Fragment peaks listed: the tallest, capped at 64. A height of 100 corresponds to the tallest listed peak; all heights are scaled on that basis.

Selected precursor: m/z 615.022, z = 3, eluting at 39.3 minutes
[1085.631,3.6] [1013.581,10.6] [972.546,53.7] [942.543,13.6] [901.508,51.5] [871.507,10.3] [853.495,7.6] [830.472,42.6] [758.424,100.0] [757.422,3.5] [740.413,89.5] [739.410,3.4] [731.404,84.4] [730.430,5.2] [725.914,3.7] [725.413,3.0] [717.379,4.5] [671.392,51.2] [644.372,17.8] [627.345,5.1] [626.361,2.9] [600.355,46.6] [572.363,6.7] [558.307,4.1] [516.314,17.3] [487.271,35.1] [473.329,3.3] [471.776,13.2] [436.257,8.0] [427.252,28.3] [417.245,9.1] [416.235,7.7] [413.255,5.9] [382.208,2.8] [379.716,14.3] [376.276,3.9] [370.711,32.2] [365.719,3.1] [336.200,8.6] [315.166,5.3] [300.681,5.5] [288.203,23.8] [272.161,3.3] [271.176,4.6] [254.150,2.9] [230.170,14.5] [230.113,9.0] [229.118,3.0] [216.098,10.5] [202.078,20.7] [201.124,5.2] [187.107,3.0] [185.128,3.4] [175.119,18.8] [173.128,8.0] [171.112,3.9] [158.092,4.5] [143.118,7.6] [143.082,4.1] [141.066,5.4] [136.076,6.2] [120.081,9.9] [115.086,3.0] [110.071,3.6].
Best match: [+229.1629]-GEALASIAAVSQVELR
Probability: 99%
Intensity explained: 80%
Backbone bonds with an ion: 14 of 15
Source protein: DNA mismatch repair protein MutL (mutL, A0A411DSD6)
Residues whose order the peaks leave open: G1-E2
Labelled peaks:
758.424	b6
740.413	b6-H2O
731.404	y6
972.546	y9
901.508	y8
671.392	b5
600.355	b4
830.472	y7
487.271	b3
288.203	y2
175.119	y1
644.372	y5
516.314	y4
230.170	cleaved tag
942.543	b8
1013.581	b9
216.098	internal SQ
871.507	b7
417.245	y3
173.128	internal SI-CO
416.235	b2
143.118	internal AV-CO
853.495	b7-H2O
572.363	a4
315.166	internal VSQ
730.430	a6
201.124	internal SI
627.345	y5-NH3
271.176	y2-NH3
158.092	y1-NH3
143.082	internal AA
171.112	internal AV
1085.631	y10
185.128	internal AL
272.161	internal LAS
229.118	internal VE
187.107	internal VS
115.086	internal AA-CO
254.150	internal LAS-H2O
626.361	y5-H2O

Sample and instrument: Organism(s): Chryseobacterium sp. P567. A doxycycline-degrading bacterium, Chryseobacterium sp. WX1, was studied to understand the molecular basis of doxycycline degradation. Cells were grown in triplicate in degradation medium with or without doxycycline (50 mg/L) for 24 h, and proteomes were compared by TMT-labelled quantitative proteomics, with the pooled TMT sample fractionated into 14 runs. Recorded for this sample: strain: WX1; material: cells; time: 24 h; medium: doxycycline degradation medium. Proteins were subjected to digestion with trypsin. Mass spectrometer Orbitrap Exploris 480, fragmentation HCD.